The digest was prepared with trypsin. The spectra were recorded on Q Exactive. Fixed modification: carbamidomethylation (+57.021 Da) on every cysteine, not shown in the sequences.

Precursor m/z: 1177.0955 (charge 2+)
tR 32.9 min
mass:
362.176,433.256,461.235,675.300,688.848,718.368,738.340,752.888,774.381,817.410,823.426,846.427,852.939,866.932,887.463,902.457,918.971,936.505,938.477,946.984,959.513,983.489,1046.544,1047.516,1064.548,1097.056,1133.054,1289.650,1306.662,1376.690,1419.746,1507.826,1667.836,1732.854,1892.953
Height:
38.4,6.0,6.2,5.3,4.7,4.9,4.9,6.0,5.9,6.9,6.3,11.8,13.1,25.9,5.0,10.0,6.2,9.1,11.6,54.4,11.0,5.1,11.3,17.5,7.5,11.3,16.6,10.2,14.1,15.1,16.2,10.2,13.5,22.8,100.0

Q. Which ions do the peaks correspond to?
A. 1047.52 -> y10, 1289.65 -> y12, 1667.84 -> y15, 1892.95 -> y17, 946.98 -> y17²⁺, 362.18 -> b3, 461.24 -> b4, 823.43 -> b7, 936.51 -> b8, 1064.55 -> b9, 1306.66 -> b11, 1419.75 -> b12, 918.97 -> b16²⁺, 1097.06 -> b19²⁺, 938.48 -> y17-NH3²⁺, 1046.54 -> b9-H2O, 852.94 -> b15-NH3²⁺, 718.37 -> int(PQHIQN)

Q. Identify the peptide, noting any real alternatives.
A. FDVVPQHIQNQLSSKDQEVAA
Est. probability: 99%
Runners-up: nothing close

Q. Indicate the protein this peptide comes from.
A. Elongation factor G, chloroplastic (CPEFG, Q9SI75), residues 763 to 783 (not unique: other genes encoding it, 3).

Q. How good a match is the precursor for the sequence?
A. Against the calculated m/z of 1177.0928, the error is +2.3 ppm.

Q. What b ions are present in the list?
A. b3, b4, b7, b8, b9, b11, b12, b16 and b19.

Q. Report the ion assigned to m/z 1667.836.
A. Peak at m/z 1667.836, assigned y15: the last 15 residues (HIQNQLSSKDQEVAA), charge 1+.